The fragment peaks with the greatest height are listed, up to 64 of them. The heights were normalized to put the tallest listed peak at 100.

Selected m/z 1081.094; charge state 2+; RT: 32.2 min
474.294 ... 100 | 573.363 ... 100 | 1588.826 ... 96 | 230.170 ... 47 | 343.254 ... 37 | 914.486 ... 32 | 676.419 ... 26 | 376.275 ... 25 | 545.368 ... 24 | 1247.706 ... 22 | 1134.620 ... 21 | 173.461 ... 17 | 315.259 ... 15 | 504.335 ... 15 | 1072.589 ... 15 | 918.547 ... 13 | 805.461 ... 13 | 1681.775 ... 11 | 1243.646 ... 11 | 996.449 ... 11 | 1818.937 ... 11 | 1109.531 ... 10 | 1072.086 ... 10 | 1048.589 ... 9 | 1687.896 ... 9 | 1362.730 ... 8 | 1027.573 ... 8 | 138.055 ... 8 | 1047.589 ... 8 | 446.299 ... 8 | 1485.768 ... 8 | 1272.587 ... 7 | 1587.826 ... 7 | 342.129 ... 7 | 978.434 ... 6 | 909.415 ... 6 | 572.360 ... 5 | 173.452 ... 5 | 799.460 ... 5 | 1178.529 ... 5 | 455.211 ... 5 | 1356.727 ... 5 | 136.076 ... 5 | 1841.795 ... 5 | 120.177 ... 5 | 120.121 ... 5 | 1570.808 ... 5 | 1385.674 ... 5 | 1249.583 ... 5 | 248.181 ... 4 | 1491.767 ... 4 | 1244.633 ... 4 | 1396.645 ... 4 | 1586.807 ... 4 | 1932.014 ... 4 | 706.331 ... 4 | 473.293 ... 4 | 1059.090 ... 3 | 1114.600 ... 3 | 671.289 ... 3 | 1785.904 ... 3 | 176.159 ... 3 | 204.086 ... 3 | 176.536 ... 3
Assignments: 376.275 [y1], 504.335 [y2], 676.419 [y4], 805.461 [y5], 918.547 [y6], 1047.589 [y7], 1134.620 [y8], 1247.706 [y9], 1362.730 [y10], 1491.767 [y11], 1588.826 [y12], 1687.896 [y13], 1818.937 [y14], 343.254 [b1], 474.294 [b2], 573.363 [b3], 799.460 [b5], 914.486 [b6], 1027.573 [b7], 1114.600 [b8], 1243.646 [b9], 1356.727 [b10], 1485.768 [b11], 1586.807 [b12], 1785.904 [b14], 1570.808 [y12-H2O], 315.259 [a1], 446.299 [a2], 545.368 [a3], 1072.086 [precursor-H2O^2], 1072.589 [precursor-NH3^2], 342.129 [int. PED], 455.211 [int. PEDI], 671.289 [int. PEDISE], 230.170 [whole tag], 1048.589 [y7+i]
Shortlist: {"(tmt)-LMVPEDISELETAQK(tmt)": 0.99}
Elemental formula: C89[13C]8H163N19[15N]2O31S
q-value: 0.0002
From protein: Adenylate kinase 8 (AK8, Q96MA6)
Position in protein: 204-218
Observed mass: 2160.173 Da
Stretches of unproven order: none

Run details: The sample was obtained from Homo sapiens. The sample: material: sperm from semen; clinical group: normal. Proteins were digested with trypsin. Spectra were recorded on Orbitrap Fusion using HCD fragmentation.